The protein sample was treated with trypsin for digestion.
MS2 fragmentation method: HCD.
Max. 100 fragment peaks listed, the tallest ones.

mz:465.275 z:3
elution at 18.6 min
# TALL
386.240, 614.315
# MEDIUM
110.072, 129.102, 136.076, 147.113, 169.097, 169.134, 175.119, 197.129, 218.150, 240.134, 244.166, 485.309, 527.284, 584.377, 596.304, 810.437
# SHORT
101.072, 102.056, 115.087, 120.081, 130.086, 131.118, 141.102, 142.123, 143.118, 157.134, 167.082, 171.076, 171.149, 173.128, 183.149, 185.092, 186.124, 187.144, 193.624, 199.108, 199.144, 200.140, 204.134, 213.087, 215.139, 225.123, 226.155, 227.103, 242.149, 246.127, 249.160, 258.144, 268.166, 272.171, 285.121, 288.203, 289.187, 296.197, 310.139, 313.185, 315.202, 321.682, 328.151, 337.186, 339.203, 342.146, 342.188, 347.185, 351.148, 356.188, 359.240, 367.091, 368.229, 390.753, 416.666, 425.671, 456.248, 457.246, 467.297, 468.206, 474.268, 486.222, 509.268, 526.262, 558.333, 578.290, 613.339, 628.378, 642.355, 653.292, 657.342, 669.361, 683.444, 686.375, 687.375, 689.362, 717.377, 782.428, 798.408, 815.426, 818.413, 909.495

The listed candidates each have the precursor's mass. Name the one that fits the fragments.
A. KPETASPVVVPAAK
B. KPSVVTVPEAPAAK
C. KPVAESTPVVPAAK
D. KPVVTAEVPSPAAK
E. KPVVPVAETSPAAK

The answer is A, KPETASPVVVPAAK. Matched b and y ions by option: 15 for A, 9 for B, 10 for C, 6 for D and 6 for E.

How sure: high
Peaks accounted for: 386.240: y4, 614.315: b6, 596.304: b6-H2O, 584.377: y6, 169.134: internal PV-CO, 240.134: internal PAA, 218.150: y2, 129.102: y1-H2O, 169.097: b3-H2O++, 485.309: y5, 810.437: b8, 147.113: y1, 197.129: internal PV, 527.284: b5, 289.187: y3, 171.149: internal VV-CO, 130.086: y1-NH3, 226.155: b2, 368.229: y4-H2O, 683.444: y7, 227.103: internal PE, 390.753: y8++, 296.197: internal PVV, 200.140: y2-H2O, 356.188: b7++, 199.144: internal VV, 102.056: imm E, 339.203: internal VPAA, 193.624: y4++, 456.248: b4, 167.082: internal SP-H2O, 337.186: b3-H2O, 268.166: internal VPA, 199.108: internal PE-CO, 328.151: internal PET, 509.268: b5-H2O, 347.185: b7-H2O++, 310.139: internal PET-H2O, 486.222: internal PETAS, 185.092: internal SP